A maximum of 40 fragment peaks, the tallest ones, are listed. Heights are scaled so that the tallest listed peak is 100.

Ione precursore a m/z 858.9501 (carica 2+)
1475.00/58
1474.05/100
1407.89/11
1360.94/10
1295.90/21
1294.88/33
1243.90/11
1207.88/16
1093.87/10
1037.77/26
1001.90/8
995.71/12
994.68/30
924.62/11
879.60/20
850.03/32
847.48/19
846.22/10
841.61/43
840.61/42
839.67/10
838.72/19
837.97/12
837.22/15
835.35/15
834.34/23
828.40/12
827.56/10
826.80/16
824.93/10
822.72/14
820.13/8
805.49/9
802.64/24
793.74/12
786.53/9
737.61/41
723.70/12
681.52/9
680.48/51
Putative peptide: IPVISNVDAQPHSDPK
P(correct): 99%
Calculated monoisotopic mass: 1715.8842 Da | Mass error: +0.8 ppm | Explained intensity: 63% | Bonds covered: 9 of 15 | Measured neutral mass: 1715.886 Da
Peak identities: y6 = 680.48, y6 isotope = 681.52, b7 = 723.70, b14++ = 737.61, y15++ = 802.64, b8 = 838.72, b8 isotope = 839.67, precursor-H2O++ = 850.03, y8 = 879.60, y9 = 994.68, y9 isotope = 995.71, b10 = 1037.77, y10 = 1093.87, y11 = 1207.88, y12 = 1294.88, y12 isotope = 1295.90, y13 = 1407.89, b14 = 1474.05, b14 isotope = 1475.00

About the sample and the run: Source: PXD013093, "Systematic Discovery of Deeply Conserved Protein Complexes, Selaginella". Biological source: Selaginella moellendorffii. Conditions of this sample: run type: fraction series; material: green tissue; extract: native protein extract, size exclusion chromatography; fraction: SEC fraction 23. Digestion enzyme: trypsin. For these measurements the instrument was Orbitrap Fusion Lumos. MS2 resolution: low (0.5 m/z tolerance).